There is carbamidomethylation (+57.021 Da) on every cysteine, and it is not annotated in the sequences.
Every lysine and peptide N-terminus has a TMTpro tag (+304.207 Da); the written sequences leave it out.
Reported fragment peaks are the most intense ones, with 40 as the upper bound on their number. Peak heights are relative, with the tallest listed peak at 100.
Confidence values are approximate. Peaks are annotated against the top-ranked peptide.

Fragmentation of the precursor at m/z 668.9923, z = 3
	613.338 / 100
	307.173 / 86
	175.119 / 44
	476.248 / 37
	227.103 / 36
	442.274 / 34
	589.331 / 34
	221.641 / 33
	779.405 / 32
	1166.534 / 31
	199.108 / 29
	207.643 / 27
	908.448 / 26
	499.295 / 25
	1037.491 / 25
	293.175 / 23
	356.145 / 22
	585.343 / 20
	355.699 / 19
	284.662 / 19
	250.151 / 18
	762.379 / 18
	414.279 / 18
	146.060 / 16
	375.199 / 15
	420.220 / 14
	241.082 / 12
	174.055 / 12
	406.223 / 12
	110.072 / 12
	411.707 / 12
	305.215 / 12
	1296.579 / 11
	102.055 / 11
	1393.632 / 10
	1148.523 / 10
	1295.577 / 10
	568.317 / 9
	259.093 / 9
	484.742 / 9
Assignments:
y1 +R 175.119
y3 +AE 375.199
y4 +T 476.248
y5 +L 589.331
y6 +W(kyn) 779.405
y7 +E 908.448
y8 +E 1037.491
y9 +E 1166.534
y10 +E 1295.577
b1 +H 442.274
b1++ 221.641
b2 +G 499.295
b2++ 250.151
b3 +N 613.338
b3++ 307.173
b4++ +P 355.699
b5++ +E 420.220
b6++ +E 484.742
y6-NH3 762.379
y9-H2O 1148.523
b5-NH3++ 411.707
a1 414.279
a3 585.343
int. PE-CO 199.108
int. PE 227.103
int. EE-H2O 241.082
int. EE 259.093
int. PEE 356.145
immonium E 102.055
immonium H 110.072
cleaved tag 305.215
y10 13C 1296.579
Best hit: HGNPEEEEW(kyn)LTAER [0.90]
Calculated monoisotopic mass: 2003.9509 Da
Precursor mass error: +2.1 ppm
Intensity explained: 87%

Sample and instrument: The sample: organism: Homo sapiens; influenza A virus; strain: A549; material: cells; fraction: F14. Digested with trypsin. Precursor fragmentation: HCD.